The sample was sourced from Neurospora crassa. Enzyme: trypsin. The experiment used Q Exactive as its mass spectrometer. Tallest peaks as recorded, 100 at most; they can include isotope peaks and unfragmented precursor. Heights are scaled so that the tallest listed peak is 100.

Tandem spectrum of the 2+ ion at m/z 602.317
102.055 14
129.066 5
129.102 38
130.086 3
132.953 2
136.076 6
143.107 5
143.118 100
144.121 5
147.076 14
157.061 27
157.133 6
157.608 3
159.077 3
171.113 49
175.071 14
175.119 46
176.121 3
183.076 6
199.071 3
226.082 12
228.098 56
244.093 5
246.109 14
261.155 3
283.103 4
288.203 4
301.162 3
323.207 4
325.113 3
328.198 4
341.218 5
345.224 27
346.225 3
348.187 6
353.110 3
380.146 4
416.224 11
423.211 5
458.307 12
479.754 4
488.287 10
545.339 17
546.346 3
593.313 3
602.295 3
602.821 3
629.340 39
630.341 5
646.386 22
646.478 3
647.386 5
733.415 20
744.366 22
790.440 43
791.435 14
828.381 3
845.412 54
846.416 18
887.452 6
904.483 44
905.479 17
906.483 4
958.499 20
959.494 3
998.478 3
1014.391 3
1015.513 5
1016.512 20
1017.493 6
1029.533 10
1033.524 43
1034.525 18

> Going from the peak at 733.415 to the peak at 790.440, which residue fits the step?
Between the peaks lies a gap of 57.025, matching glycine (G), for which the residue mass is 57.021.

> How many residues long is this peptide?
The peptide is 12 residues long.

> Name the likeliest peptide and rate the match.
AVENGSTSIGIR
Certainty: 0.99

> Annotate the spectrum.
mz,ion
102.06,immonium E
143.12,a2
144.12,a2 M+1
171.11,b2
175.12,y1
176.12,y1 M+1
226.08,internal-EN-H2O
228.10,internal-GST-H2O
244.09,internal-EN
246.11,internal-GST
288.20,y2
328.20,y3-NH3
345.22,y3
346.23,y3 M+1
458.31,y4
545.34,y5
546.35,y5 M+1
593.31,prec-H2O++
646.39,y6
647.39,y6 M+1
733.42,y7
790.44,y8
887.45,y9-NH3
904.48,y9
905.48,y9 M+1
906.48,y9 M+2
1015.51,y10-H2O
1033.52,y10
1034.53,y10 M+1

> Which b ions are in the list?
b2.

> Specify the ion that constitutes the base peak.
The ion a2 accounts for m/z 143.118: the first 2 residues (AV), charge 1+, minus CO.

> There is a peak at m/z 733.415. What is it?
The annotation at m/z 733.415 is y7, which stands for the last 7 residues (STSIGIR), charge 1+.